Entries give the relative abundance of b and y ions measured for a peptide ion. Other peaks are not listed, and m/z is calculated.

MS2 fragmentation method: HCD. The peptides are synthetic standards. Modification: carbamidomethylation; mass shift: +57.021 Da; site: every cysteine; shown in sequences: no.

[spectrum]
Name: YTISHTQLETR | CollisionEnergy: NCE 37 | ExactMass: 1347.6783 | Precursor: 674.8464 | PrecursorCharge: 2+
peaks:
175.119 2199 = y1
265.118 3999 = b2
276.167 7201 = y2
405.209 900 = y3
442.733 2199 = y7 2+
465.234 200 = b4
486.249 2099 = y8 2+
518.293 1600 = y4
542.791 600 = y9 2+
593.315 700 = y10 2+
602.293 300 = b5
646.352 3601 = y5
747.400 9999 = y6
831.400 200 = b7
884.458 4899 = y7
971.490 8998 = y8
1084.575 2700 = y9
1185.622 500 = y10

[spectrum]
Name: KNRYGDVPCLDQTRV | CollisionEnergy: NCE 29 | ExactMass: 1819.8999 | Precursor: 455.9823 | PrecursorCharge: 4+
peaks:
118.086 600 = y1
243.145 300 = b2
252.150 200 = y4 2+
274.187 300 = y2
309.664 300 = y5 2+
310.169 100 = b5 2+
364.175 100 = b9 3+
367.683 1300 = b6 2+
375.235 2600 = y3
417.217 8398 = b7 2+
465.743 4299 = b8 2+
503.294 6801 = y4
545.759 9999 = b9 2+
602.301 1300 = b10 2+
618.321 8100 = y5
619.331 1999 = b5
659.814 700 = b11 2+
731.405 1800 = y6
734.358 900 = b6
833.426 1899 = b7
891.435 200 = y7

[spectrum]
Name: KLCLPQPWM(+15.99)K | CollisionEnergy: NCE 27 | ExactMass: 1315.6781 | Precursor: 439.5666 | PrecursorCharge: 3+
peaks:
147.113 500 = y1
242.186 200 = b2
289.144 1999 = y4 2+
294.148 1800 = y2
306.681 400 = b5 2+
401.699 500 = y6 2+
402.217 1800 = b3
480.228 900 = y3
515.301 8798 = b4
577.280 9999 = y4
612.354 2099 = b5
740.412 500 = b6

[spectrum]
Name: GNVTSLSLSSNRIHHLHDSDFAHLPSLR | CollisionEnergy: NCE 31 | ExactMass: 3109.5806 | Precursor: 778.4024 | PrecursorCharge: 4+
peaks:
172.072 9999 = b2
175.119 615 = y1
271.140 2461 = b3
361.719 615 = y6 2+
372.188 461 = b4
472.288 7538 = y4
571.801 923 = y10 2+
585.372 2307 = y5
629.315 461 = y11 2+
697.844 3383 = y12 2+
722.431 2614 = y6
754.386 1999 = y13 2+
772.420 615 = b8
780.397 2153 = y20 3+
793.468 615 = y7
818.091 1846 = y21 3+
822.916 2307 = y14 2+
847.102 4921 = y22 3+
884.797 2307 = y23 3+
913.807 6152 = y24 3+
940.536 1999 = y8
947.490 9843 = y25 3+
980.513 1384 = y26 3+
1142.595 1999 = y10
1170.091 923 = y20 2+
1195.086 1692 = b22 2+
1257.622 1692 = y11
1270.149 615 = y22 2+
1394.681 1846 = y12

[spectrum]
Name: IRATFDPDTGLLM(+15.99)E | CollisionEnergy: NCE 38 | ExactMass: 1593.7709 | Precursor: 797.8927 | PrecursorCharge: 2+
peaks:
148.060 200 = y1
270.192 500 = b2
295.096 5097 = y2
341.230 100 = b3
408.180 900 = y3
442.277 200 = b4
509.254 200 = b9 2+
537.764 300 = b10 2+
589.346 400 = b5
704.373 9999 = b6
916.452 1400 = b8
1017.500 200 = b9
1074.521 2199 = b10
1187.605 1300 = b11
1300.690 300 = b12

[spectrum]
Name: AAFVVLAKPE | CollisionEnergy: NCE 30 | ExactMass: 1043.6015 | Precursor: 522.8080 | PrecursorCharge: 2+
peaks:
143.081 1300 = b2
245.113 7597 = y2
290.150 9999 = b3
328.703 400 = y6 2+
373.208 3300 = y3
378.237 200 = y7 2+
389.218 4699 = b4
444.245 3601 = y4
451.771 200 = y8 2+
488.287 1500 = b5
557.329 6000 = y5
601.371 800 = b6
656.398 9501 = y6
672.408 300 = b7
755.466 2400 = y7
902.535 600 = y8

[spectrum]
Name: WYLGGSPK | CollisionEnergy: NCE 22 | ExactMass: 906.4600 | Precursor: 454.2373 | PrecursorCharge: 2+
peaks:
244.166 700 = y2
331.198 100 = y3
350.150 3300 = b2
388.219 200 = y4
445.241 3899 = y5
463.234 500 = b3
558.325 9999 = y6
721.388 2800 = y7

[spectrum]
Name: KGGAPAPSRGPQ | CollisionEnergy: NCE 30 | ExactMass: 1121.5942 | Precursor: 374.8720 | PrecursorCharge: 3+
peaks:
147.076 400 = y1
206.121 300 = b5 2+
244.129 300 = y2
301.151 400 = y3
314.182 9999 = b4
321.172 3200 = y6 2+
411.235 700 = b5
457.252 300 = y4
482.272 1700 = b6
544.284 3200 = y5
641.337 7099 = y6
712.374 400 = y7

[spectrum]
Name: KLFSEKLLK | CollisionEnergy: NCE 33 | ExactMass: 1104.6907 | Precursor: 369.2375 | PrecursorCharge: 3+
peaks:
147.113 9999 = y1
242.186 2580 = b2
251.192 323 = y4 2+
260.197 7739 = y2
359.229 967 = y6 2+
373.281 6125 = y3
389.255 967 = b3
423.758 967 = b7 2+
432.763 2903 = y7 2+
476.287 967 = b4
480.300 645 = b8 2+
489.305 645 = y8 2+
501.376 3224 = y4
605.329 5484 = b5
630.419 1935 = y5
717.451 9031 = y6
733.424 645 = b6
846.508 967 = b7
864.519 3547 = y7

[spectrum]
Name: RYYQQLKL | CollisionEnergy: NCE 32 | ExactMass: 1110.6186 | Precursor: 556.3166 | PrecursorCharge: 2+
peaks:
132.102 400 = y1
260.197 3899 = y2
306.150 2099 = b4 2+
320.172 500 = b2
370.180 700 = b5 2+
373.281 400 = y3
483.235 2199 = b3
490.769 200 = b7 2+
611.294 4899 = b4
739.352 9799 = b5
852.436 9999 = b6
980.531 500 = b7

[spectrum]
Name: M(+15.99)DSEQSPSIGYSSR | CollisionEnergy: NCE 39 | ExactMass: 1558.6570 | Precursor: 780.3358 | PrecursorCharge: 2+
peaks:
175.119 2800 = y1
262.151 1100 = y2
263.070 8100 = b2
349.183 1899 = y3
350.102 2300 = b3
433.722 100 = y8 2+
479.144 700 = b4
512.246 1100 = y4
569.268 5600 = y5
607.203 100 = b5
682.352 1400 = y6
769.384 1600 = y7
866.437 9999 = y8
953.469 5898 = y9
1081.527 2500 = y10
1210.570 1000 = y11
1297.602 1100 = y12

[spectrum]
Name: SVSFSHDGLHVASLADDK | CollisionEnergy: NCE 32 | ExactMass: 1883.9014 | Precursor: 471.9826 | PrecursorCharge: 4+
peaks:
147.113 2900 = y1
187.108 4799 = b2
262.140 9599 = y2
274.140 400 = b3
377.167 1999 = y3
448.204 2600 = y4
459.897 1100 = y13 3+
478.246 1400 = y9 2+
488.907 1899 = y14 3+
534.249 500 = b10 2+
537.930 1100 = y15 3+
563.299 600 = y11 2+
566.941 5600 = y16 3+
583.783 200 = b11 2+
599.964 200 = y17 3+
619.302 600 = b12 2+
620.812 1500 = y12 2+
645.299 200 = b6
648.320 4699 = y6
662.818 200 = b13 2+
689.341 2099 = y13 2+
719.357 9999 = y7
732.857 4099 = y14 2+
806.392 400 = y15 2+
818.425 3000 = y8
930.432 200 = b9
955.484 600 = y9
1125.590 300 = y11
1240.617 400 = y12

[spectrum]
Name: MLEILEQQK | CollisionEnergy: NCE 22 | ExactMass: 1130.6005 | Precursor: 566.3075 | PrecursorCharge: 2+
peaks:
147.113 600 = y1
245.132 7699 = b2
275.171 400 = y2
323.182 100 = y5 2+
374.174 5698 = b3
403.230 1100 = y3
444.245 800 = y7 2+
487.258 2500 = b4
500.787 1100 = y8 2+
532.273 3899 = y4
600.343 1200 = b5
645.357 5800 = y5
729.385 400 = b6
758.441 4699 = y6
857.444 200 = b7
887.483 9999 = y7
985.502 300 = b8
1000.567 1500 = y8

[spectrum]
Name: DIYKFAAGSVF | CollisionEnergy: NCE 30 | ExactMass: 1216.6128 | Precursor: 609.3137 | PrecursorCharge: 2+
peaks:
166.086 9999 = y1
229.118 2199 = b2
265.155 2300 = y2
392.182 400 = b3
405.213 300 = b7 2+
409.208 300 = y4
433.724 200 = b8 2+
477.240 200 = b9 2+
520.277 300 = b4
667.345 400 = b5
698.351 300 = y7
738.382 900 = b6
809.419 900 = b7
826.446 500 = y8
866.441 900 = b8
953.473 2400 = b9
989.509 1100 = y9
1052.541 300 = b10